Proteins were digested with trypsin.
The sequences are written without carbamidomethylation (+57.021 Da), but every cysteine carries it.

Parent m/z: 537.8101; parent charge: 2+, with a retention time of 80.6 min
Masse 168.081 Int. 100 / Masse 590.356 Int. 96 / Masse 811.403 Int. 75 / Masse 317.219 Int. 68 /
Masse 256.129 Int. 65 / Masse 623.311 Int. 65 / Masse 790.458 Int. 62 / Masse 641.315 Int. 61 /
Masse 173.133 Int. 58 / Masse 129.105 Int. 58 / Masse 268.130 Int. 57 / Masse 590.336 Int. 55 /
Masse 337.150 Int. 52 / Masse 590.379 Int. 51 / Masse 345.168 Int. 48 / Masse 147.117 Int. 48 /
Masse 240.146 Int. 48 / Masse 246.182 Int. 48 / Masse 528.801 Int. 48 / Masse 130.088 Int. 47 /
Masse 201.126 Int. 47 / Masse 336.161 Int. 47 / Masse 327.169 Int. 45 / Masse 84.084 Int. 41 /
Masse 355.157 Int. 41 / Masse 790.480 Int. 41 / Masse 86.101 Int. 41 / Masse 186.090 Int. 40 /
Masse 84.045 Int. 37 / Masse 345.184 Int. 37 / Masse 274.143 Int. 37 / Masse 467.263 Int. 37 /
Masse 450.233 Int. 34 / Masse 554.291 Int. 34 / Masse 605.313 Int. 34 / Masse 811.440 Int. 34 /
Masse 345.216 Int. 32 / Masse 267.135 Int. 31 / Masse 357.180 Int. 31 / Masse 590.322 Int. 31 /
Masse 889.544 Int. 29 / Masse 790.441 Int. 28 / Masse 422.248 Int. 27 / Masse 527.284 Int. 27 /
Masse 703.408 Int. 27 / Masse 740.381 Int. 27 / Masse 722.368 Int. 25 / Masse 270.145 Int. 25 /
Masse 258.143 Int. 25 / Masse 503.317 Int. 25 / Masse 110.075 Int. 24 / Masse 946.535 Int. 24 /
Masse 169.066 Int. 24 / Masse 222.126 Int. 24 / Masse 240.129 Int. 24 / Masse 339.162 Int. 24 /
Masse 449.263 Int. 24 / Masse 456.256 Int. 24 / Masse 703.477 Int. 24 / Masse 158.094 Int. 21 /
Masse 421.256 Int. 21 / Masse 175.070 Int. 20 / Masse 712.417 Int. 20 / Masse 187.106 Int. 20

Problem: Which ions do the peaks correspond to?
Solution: y1 (147.117) | y2 (246.182) | y3 (317.219) | y5 (503.317) | y6 (590.356) | y8 (790.458) | y9 (889.544) | b2 (186.090) | y1-NH3 (130.088) | b2-H2O (168.081) | b3-NH3 (268.130) | b4-NH3 (355.157) | b5-H2O (467.263) | b6-H2O (554.291) | b7-H2O (641.315) | b8-H2O (740.381) | b9-H2O (811.440) | a2 (158.094) | precursor-H2O++ (528.801) | SSV-H2O internal (256.129) | SSV internal (274.143) | immonium Q-NH3 (84.045)

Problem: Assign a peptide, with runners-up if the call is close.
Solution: QGVSISSVAVK
Match confidence: 99%

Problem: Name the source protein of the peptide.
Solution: Glutamyl-tRNA reductase (hemA, P56125, Helicobacter pylori), residues 173 to 183.

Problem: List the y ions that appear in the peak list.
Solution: y1, y2, y3, y5, y6, y8 and y9.

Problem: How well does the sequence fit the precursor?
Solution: Theory gives m/z 537.8113; the error is then -2.3 ppm.

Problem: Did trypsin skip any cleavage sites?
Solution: Zero.